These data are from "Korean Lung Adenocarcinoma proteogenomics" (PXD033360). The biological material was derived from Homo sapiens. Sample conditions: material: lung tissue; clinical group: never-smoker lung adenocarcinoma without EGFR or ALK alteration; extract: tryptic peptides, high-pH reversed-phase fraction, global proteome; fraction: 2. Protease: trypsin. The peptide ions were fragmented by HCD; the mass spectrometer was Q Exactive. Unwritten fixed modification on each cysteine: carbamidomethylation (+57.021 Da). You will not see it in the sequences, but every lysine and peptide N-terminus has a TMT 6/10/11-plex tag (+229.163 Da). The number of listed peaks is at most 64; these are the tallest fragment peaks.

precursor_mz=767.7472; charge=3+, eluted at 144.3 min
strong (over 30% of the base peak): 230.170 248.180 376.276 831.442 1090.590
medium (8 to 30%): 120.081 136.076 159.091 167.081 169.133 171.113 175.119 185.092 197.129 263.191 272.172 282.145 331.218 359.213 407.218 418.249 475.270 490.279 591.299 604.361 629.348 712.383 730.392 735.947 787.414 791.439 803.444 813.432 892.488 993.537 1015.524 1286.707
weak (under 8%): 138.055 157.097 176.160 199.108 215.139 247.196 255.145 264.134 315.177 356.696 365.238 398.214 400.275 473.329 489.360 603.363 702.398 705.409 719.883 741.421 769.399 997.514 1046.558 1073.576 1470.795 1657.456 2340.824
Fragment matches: y1 +R 175.12, y2 +P 272.17, y4 +FA 490.28, y5 +I 603.36, y7 +ST 791.44, y8 +T 892.49, y9 +T 993.54, y10 +P 1090.59, y12 +PV 1286.71, y14 +PS 1470.80, b1 +T 331.22, b2 +S 418.25, b3 +G 475.27, b5 +PG 629.35, b6 +T 730.39, b7 +T 831.44, b9 +PS 1015.52, y2-NH3 255.15, y10-NH3 1073.58, b6-H2O 712.38, b7-H2O 813.43, b9-H2O 997.51, a6 702.40, a7 803.44, int. PS-CO 157.10, int. PS-H2O 167.08, int. PV-CO 169.13, int. TP-CO 171.11, int. PS 185.09, int. PV 197.13, int. TP 199.11, int. TI 215.14, int. PSP-H2O 264.13, int. PSP 282.15, immonium F 120.08, cleaved tag 230.17
Possible identities:
1. TSGPGTTPSPVPTTSTIFAPR | 99%
Modifications: only the fixed ones; Elemental formula: C99[13C]4H166N25[15N]O33; Precursor error: -0.8 ppm; Explained intensity: 63%; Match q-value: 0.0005; Protein: Mucin-5AC (MUC5AC, P98088); Location: 3149-3169; Organism: Homo sapiens; Order taken from the database: P4-G5, P8-S9, P10-V11, S15-T16, F18-A19